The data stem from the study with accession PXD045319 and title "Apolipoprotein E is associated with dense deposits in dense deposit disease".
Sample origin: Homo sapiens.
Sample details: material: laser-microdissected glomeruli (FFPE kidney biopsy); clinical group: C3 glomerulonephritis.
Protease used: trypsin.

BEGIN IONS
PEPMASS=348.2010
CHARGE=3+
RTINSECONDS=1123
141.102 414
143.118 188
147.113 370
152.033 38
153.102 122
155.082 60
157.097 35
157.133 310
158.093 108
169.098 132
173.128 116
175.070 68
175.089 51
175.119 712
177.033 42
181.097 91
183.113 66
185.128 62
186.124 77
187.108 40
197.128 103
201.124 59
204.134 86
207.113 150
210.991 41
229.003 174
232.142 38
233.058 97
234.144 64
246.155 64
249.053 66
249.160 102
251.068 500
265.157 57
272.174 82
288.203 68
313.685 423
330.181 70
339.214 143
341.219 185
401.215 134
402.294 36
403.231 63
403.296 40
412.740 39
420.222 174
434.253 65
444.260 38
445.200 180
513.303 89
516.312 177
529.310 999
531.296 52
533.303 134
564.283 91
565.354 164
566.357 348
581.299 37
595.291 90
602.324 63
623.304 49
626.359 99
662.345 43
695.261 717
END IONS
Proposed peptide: ALQALEELR
P(correct): 0.90
Modified residues: none; Monoisotopic mass: 1041.5819 Da; Share of listed intensity explained: 14%; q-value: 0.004; Precursor neutral mass: 1041.581 Da; Stretches of unproven order: A1-L2, Q3-E6
Interpreted peaks: 157.133 -> a2, 158.093 -> y1-17, 175.119 -> y1, 185.128 -> b2, 288.203 -> y2, 626.359 -> b6